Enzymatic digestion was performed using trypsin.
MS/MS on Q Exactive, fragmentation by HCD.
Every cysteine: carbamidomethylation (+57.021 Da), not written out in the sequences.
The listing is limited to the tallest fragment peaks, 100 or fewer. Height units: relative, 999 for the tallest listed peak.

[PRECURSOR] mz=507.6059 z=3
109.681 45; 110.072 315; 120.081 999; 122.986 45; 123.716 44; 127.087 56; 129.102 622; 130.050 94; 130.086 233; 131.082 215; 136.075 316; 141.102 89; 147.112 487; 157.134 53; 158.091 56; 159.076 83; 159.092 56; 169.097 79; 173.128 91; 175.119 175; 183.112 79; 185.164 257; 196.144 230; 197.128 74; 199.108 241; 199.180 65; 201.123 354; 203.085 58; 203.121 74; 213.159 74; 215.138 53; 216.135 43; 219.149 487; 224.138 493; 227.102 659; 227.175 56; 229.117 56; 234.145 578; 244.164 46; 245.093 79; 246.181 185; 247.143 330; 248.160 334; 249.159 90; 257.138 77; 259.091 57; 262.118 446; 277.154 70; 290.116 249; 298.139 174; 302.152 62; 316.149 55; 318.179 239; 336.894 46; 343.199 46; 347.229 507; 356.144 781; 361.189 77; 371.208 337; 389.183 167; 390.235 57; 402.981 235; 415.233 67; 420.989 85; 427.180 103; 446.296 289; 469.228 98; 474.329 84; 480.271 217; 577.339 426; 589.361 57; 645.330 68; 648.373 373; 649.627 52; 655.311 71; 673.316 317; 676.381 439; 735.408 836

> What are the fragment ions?
120.081	immonium F
129.102	y(1)-H2O
130.086	y(1)-NH3
147.112	y(1)
215.138	y(4)-NH3(2+)
216.135	y(2)-H2O
219.149	a(2)
234.145	y(2)
247.143	b(2)
290.116	int(SAM)
298.139	int(APE)
302.152	int(AMV)
318.179	b(3)
347.229	y(3)
356.144	int(PEE)
389.183	int(SAMV)
415.233	b(4)
427.180	int(APEE)
446.296	y(4)
469.228	int(PEEI)
480.271	y(9)-H2O(2+)
577.339	y(5)
648.373	y(6)
655.311	b(6)-H2O
673.316	b(6)
735.408	y(7)

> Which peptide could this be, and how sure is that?
VFAPEEISAMVLSK (prob. 99%)